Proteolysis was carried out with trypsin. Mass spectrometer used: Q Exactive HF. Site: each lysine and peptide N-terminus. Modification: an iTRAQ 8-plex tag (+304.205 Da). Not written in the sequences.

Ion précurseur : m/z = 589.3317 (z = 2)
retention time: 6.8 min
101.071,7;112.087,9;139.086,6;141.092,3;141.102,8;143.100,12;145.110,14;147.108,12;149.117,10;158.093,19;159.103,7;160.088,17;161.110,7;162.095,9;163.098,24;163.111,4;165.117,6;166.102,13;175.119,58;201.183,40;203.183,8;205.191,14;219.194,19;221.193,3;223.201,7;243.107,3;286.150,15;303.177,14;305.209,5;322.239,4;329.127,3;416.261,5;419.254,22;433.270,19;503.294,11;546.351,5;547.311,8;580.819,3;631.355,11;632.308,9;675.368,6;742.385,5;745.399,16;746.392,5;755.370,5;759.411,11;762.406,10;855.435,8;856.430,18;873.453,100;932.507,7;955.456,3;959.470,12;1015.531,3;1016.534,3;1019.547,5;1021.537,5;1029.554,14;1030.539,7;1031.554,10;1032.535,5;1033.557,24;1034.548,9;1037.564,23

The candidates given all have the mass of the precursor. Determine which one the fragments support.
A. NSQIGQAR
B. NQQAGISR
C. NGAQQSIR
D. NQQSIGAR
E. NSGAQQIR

Answer: D

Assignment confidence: 0.99
Interpreted peaks:
101.071  imm(Q)
112.087  imm(R-NH3)
158.093  y1-NH3
175.119  y1
286.150  y3-NH3
303.177  y3
416.261  y4
419.254  b1
503.294  y5
547.311  b2
580.819  parent-NH3++
631.355  y6
675.368  b3
742.385  y7-NH3
759.411  y7
762.406  b4
932.507  b6